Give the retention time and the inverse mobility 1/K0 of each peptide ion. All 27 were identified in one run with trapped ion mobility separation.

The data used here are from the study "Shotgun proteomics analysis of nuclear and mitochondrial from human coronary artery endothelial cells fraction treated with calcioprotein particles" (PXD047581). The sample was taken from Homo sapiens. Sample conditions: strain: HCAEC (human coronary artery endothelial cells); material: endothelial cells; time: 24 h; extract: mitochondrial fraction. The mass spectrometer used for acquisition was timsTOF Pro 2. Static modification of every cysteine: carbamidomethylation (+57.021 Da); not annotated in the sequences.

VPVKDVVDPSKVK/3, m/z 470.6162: 14.3 min, 1/K0 0.778
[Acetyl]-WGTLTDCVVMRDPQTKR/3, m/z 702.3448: 36.3 min, 1/K0 0.934
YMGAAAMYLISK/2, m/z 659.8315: 35.9 min, 1/K0 0.934
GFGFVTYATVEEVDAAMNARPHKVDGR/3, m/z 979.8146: 42.3 min, 1/K0 1.076
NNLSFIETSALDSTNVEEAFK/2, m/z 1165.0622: 46.8 min, 1/K0 1.243
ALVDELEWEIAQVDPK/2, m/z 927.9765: 51.0 min, 1/K0 1.142
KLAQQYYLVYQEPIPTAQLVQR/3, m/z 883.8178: 40.8 min, 1/K0 0.985
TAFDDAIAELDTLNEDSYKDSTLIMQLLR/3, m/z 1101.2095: 54.3 min, 1/K0 1.104
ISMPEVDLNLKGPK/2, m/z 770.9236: 33.9 min, 1/K0 1.049
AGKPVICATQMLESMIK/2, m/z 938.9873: 43.8 min, 1/K0 1.160
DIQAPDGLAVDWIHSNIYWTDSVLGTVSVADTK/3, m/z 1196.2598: 53.0 min, 1/K0 1.139
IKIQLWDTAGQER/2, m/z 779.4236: 28.4 min, 1/K0 1.032
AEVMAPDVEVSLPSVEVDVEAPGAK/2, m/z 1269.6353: 46.9 min, 1/K0 1.320
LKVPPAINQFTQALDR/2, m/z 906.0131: 41.2 min, 1/K0 1.119
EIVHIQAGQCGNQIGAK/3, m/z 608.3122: 17.2 min, 1/K0 0.821
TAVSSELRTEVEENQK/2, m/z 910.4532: 15.9 min, 1/K0 1.124
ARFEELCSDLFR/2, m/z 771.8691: 32.9 min, 1/K0 1.034
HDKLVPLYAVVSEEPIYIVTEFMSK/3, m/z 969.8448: 53.3 min, 1/K0 1.073
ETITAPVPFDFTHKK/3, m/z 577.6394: 30.4 min, 1/K0 0.792
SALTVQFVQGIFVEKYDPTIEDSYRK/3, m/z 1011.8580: 45.6 min, 1/K0 1.083
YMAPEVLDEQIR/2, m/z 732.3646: 31.9 min, 1/K0 0.978
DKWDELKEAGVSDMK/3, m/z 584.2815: 23.3 min, 1/K0 0.833
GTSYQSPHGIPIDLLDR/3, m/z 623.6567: 35.7 min, 1/K0 0.812
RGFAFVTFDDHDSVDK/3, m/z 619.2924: 28.7 min, 1/K0 0.894
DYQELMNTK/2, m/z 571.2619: 19.4 min, 1/K0 0.883
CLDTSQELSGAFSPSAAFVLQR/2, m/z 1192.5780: 45.9 min, 1/K0 1.256
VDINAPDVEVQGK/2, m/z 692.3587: 23.4 min, 1/K0 0.959